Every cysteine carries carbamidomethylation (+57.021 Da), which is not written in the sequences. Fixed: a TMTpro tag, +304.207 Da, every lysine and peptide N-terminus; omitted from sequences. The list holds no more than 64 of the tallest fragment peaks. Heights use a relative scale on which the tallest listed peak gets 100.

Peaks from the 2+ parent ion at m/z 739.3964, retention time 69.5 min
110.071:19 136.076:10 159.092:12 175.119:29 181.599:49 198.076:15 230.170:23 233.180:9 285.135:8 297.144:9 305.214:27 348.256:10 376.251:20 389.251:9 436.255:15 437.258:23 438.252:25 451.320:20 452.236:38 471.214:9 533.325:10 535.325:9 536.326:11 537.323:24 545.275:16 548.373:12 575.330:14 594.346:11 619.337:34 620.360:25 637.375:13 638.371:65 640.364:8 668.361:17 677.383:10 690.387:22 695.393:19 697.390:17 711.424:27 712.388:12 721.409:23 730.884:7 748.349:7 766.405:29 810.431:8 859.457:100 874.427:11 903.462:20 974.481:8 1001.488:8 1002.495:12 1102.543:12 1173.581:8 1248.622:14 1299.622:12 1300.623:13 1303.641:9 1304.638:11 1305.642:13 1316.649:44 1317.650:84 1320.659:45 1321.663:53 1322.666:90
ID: AQDFHWLTR [very strong, 99%]
PTMs: only the fixed ones
Elemental formula: C62[13C]7H101N17[15N]2O17
Cleavages seen: 7 of 8
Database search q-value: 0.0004
From protein: 2-hydroxyacyl-CoA lyase 1 (Hacl1, Q9QXE0)
Position in protein: 570-578
Protein's organism: Mus musculus
Neutral mass: 1476.778 Da
Fragment annotation: 859.457 y_6, 452.236 b_5 2+, 619.337 b_3, 766.405 b_4, 175.119 y_1, 305.214 whole tag, 376.251 b_1, 903.462 b_5, 110.071 H immonium, 545.275 b_6 2+, 575.330 y_4, 712.388 y_5, 1102.543 y_8, 159.092 W immonium, 348.256 a_1, 471.214 int FHW, 389.251 y_3, 974.481 y_7, 730.884 precursor-NH3 2+

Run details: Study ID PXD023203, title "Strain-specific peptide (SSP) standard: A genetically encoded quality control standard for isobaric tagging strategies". In terms of species, the sample is from Mus musculus. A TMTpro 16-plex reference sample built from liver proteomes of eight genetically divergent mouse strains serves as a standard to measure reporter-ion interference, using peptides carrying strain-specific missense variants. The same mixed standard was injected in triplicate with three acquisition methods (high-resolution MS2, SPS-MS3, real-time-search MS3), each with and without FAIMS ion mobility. Recorded for this sample: material: liver; mixed channels: liver from 8 mouse strains (129S1/SvImJ, A/J, C57BL/6J, CAST/EiJ, NOD/ShiLtJ, NZO/HlLtJ, PWK/PhJ, WSB/EiJ). Proteolysis was carried out with trypsin. MS/MS on Orbitrap Eclipse, fragmentation by HCD.